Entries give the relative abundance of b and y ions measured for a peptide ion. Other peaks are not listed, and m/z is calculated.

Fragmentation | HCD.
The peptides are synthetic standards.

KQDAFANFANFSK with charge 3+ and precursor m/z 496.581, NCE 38
147.113  40 y1 / 234.145  85 y2 / 257.161  18 b2 / 331.169  14 b6++ / 372.188  26 b3 /
381.213  56 y3 / 443.225  83 b4 / 495.256  76 y4 / 497.243  15 b9++ / 566.293  95 y5 /
590.293  100 b5 / 661.330  32 b6 / 713.362  33 y6 / 775.373  27 b7 / 827.405  17 y7 /
898.442  3 y8

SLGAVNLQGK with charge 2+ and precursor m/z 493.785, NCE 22
147.113  5 y1 / 201.123  44 b2 / 204.134  5 y2 / 258.145  9 b3 / 329.182  11 b4 /
329.698  1 y6++ / 332.193  3 y3 / 393.727  8 y8++ / 428.250  5 b5 / 445.277  3 y4 /
450.269  5 y9++ / 542.293  1 b6 / 559.320  16 y5 / 655.377  2 b7 / 658.388  20 y6 /
729.425  8 y7 / 783.436  2 b8 / 786.447  100 y8

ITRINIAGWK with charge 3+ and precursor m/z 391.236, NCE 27
147.113  13 y1 / 215.139  1 b2 / 299.687  4 b5++ / 333.192  6 y2 / 371.240  3 b3 /
390.214  16 y3 / 461.251  23 y4 / 479.285  11 y8++ / 484.324  2 b4 / 529.809  100 y9++ /
574.335  3 y5 / 598.367  27 b5 / 688.378  2 y6 / 711.451  5 b6 / 801.462  1 y7

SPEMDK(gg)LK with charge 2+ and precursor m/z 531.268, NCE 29
147.113  9 y1 / 185.092  25 b2 / 260.197  6 y2 / 314.135  18 b3 / 445.175  2 b4 /
487.752  100 y7++ / 502.335  9 y3 / 560.202  2 b5 / 617.362  23 y4 / 748.402  45 y5 /
802.340  2 b6 / 877.445  45 y6 / 915.424  3 b7 / 974.498  3 y7

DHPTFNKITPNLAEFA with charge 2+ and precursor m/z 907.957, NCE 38
237.123  9 y2 / 253.093  100 b2 / 350.146  3 b3 / 451.194  3 b4 / 477.246  4 b8++ /
598.262  2 b5 / 712.305  4 b6 / 761.383  3 y7 / 840.400  3 b7 / 953.484  2 b8 /
1054.532  3 b9

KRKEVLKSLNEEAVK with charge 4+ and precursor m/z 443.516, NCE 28
147.113  100 y1 / 246.181  29 y2 / 271.674  8 b4++ / 285.203  4 b2 / 317.218  65 y3 /
321.208  10 b5++ / 323.878  2 b8+++ / 345.177  4 y6++ / 361.573  14 b9+++ / 377.750  14 b6++ /
399.587  6 b10+++ / 413.298  6 b3 / 441.798  16 b7++ / 442.602  22 b11+++ / 446.261  67 y4 /
485.314  18 b8++ / 485.616  37 b12+++ / 496.287  6 y13+++ / 509.282  35 y9++ / 541.856  45 b9++ /
548.321  16 y14+++ / 565.824  22 y10++ / 575.304  71 y5 / 598.877  22 b10++ / 615.359  14 y11++ /
641.409  4 b5 / 663.399  27 b11++ / 679.880  6 y12++ / 689.346  35 y6 / 727.920  29 b12++ /
763.438  80 b13++ / 889.463  10 y8